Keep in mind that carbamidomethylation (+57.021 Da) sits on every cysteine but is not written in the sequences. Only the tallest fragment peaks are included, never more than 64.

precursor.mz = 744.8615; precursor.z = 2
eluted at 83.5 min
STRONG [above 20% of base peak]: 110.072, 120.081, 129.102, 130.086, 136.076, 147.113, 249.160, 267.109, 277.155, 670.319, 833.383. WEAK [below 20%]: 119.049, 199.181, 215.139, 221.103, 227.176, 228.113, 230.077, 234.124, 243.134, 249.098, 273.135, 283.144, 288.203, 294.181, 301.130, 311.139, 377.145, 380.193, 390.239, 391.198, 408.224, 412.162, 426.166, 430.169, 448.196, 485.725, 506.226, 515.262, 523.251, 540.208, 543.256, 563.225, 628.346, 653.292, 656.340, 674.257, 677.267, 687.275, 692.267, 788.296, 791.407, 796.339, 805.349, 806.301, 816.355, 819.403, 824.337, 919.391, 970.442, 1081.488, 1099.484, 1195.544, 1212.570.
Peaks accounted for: 147.113 [y1 +K] | 294.181 [y2 +F] | 408.224 [y3 +N] | 523.251 [y4 +D] | 670.319 [y5 +F] | 833.383 [y6 +Y] | 970.442 [y7 +H] | 485.725 [y7 2+] | 1099.484 [y8 +E] | 1212.570 [y9 +I] | 277.155 [b2 +YL] | 390.239 [b3 +I] | 656.340 [b5 +EH] | 819.403 [b6 +Y] | 1195.544 [b9 +FDN] | 129.102 [y1-H2O] | 130.086 [y1-NH3] | 391.198 [y3-NH3] | 506.226 [y4-NH3] | 653.292 [y5-NH3] | 816.355 [y6-NH3] | 249.160 [a2] | 628.346 [a5] | 791.407 [a6] | 199.181 [int. LI-CO] | 215.139 [int. IE-CO] | 227.176 [int. LI] | 230.077 [int. DN] | 243.134 [int. IE] | 249.098 [int. EH-H2O] | 267.109 [int. EH] | 273.135 [int. HY-CO] | 283.144 [int. YF-CO] | 301.130 [int. HY] | 311.139 [int. YF] | 377.145 [int. FDN] | 380.193 [int. IEH] | 412.162 [int. EHY-H2O] | 426.166 [int. YFD] | 430.169 [int. EHY] | 448.196 [int. HYF] | 540.208 [int. YFDN] | 543.256 [int. IEHY] | 563.225 [int. HYFD] | 110.072 [immonium H] | 120.081 [immonium F] | 136.076 [immonium Y]
Sequences that fit: {"YLIEHYFDNFK": "99%"}
Monoisotopic mass: 1487.7085 Da; Backbone bonds with an ion: 9 of 10; Precursor neutral mass: 1487.708 Da; Order not fixed by the main ion series: Y1-L2

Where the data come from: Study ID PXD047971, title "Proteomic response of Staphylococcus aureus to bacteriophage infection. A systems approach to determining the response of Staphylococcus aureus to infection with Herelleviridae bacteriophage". In terms of species, the sample is from Staphylococcus aureus. For digestion, trypsin was used. Instrument | Q Exactive HF.